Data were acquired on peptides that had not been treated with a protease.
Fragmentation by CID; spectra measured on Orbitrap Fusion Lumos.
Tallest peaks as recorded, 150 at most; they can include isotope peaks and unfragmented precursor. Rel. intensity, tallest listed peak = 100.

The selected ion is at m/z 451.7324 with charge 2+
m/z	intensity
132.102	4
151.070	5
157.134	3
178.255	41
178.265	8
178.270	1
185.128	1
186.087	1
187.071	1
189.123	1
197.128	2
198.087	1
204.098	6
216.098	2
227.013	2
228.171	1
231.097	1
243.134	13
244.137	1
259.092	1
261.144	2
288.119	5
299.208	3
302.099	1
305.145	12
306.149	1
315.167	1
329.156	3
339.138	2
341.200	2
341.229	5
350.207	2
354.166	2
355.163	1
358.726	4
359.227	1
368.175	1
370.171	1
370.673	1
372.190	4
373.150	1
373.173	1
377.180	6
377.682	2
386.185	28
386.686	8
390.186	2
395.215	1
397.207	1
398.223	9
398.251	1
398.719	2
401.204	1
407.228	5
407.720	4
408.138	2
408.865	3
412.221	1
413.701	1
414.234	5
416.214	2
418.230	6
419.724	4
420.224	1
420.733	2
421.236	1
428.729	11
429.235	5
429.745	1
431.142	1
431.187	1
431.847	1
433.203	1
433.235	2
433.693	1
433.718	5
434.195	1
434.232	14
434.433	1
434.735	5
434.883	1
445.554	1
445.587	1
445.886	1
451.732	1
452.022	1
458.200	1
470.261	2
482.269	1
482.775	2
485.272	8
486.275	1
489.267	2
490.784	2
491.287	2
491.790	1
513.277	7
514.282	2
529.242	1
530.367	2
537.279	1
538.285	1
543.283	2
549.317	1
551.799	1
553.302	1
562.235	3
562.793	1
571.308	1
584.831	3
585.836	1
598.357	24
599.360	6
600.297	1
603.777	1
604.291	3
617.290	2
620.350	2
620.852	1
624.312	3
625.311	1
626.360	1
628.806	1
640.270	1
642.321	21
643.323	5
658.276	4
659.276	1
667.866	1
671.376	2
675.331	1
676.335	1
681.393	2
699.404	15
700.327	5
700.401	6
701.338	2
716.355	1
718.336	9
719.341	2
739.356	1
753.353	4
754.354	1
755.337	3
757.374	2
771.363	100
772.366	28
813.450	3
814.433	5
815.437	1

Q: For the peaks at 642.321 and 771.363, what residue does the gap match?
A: The distance between the peaks is 129.042, which fits the residue mass of glutamate (E), 129.043.

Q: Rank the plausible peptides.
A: AIRGDEEL, confident

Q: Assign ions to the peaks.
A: 771.363 b7, 772.366 b7 isotope, 386.185 b7 2+, 642.321 b6, 243.134 y2-H2O, 718.336 y6, 386.686 b7 2+ isotope, 513.277 b5, 377.180 b7-H2O 2+, 341.229 b3, 700.327 y6-H2O, 643.323 b6 isotope, 132.102 y1, 753.353 b7-H2O, 157.134 a2, 562.235 y5, 624.312 b6-H2O, 329.156 internal RGD, 377.682 b7-H2O 2+ isotope, 261.144 y2, 416.214 y7 2+, 719.341 y6 isotope, 390.186 y3, 514.282 b5 isotope, 185.128 b2, 458.200 internal RGDE, 625.311 b6-H2O isotope, 231.097 internal EE-CO, 398.251 b4, 259.092 internal EE, 244.137 y2-H2O isotope, 754.354 b7-H2O isotope, 451.732 parent 2+, 302.099 internal GDE, 431.142 internal GDEE

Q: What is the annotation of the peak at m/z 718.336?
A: The peak at m/z 718.336 is the ion y6, which here means the last 6 residues (RGDEEL), charge 1+.